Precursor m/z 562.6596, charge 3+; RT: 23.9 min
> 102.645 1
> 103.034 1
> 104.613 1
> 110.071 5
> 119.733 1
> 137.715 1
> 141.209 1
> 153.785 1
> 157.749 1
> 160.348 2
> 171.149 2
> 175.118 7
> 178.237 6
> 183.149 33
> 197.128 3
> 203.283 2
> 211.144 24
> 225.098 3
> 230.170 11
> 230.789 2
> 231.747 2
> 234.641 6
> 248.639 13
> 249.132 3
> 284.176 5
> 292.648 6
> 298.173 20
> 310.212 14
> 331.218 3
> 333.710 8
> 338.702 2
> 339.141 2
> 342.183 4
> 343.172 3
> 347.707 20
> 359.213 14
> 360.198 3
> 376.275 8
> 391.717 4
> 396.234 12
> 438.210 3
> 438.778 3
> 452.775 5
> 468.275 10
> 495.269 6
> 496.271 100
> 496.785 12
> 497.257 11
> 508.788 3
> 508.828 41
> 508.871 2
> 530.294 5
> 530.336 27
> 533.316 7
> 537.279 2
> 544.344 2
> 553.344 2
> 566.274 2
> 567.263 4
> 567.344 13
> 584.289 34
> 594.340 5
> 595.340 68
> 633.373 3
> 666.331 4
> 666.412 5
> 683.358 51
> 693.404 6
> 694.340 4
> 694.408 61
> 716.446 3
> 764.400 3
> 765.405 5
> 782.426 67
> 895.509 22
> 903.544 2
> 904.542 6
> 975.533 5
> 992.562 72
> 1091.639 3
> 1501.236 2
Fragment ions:
m/z 110.071: immonium H
m/z 175.118: y1
m/z 183.149: int(PI-CO)
m/z 197.128: int(VP)
m/z 211.144: int(PI)
m/z 225.098: int(SH)
m/z 230.170: tag ion
m/z 248.639: b2++
m/z 249.132: y4++
m/z 292.648: y5++
m/z 298.173: b3++
m/z 310.212: int(VPI)
m/z 331.218: a1
m/z 338.702: b4-H2O++
m/z 339.141: int(SHN)
m/z 342.183: y6++
m/z 343.172: y3-NH3
m/z 347.707: b4++
m/z 359.213: b1
m/z 360.198: y3
m/z 391.717: y7++
m/z 396.234: b5++
m/z 438.210: int(VSHN)
m/z 452.775: b6++
m/z 468.275: a2
m/z 496.271: b2
m/z 496.785: y9++
m/z 497.257: y4
m/z 566.274: y5-H2O
m/z 567.263: y5-NH3
m/z 567.344: a3
m/z 584.289: y5
m/z 595.340: b3
m/z 633.373: int(PIVVSH)
m/z 666.331: y6-NH3
m/z 666.412: a4
m/z 683.358: y6
m/z 694.408: b4
m/z 765.405: y7-NH3
m/z 782.426: y7
m/z 895.509: y8
m/z 904.542: b6
m/z 975.533: y9-NH3
m/z 992.562: y9
m/z 1091.639: y10
Interpretation: [TMT6plex]-EHVVPIVVSHNAR
Certainty: 0.99
Alternatives: nothing close
Mods: a TMT 6/10/11-plex tag on the N-terminus | Molecular formula: C72[13C]4H125N22[15N]O20 | Protein: Cadherin domain-containing protein (CDH16, A0ABI7W4K3) | Location: 739-751 | Measured neutral mass: 1684.957 Da | Order not shown by the fragments: N11-A12

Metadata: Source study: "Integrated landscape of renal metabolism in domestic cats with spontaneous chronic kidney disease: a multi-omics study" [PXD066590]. Sample: Felis catus. Recorded for this sample: material: kidney medulla. Protein digestion was performed with trypsin. These spectra were measured on Orbitrap Fusion Lumos.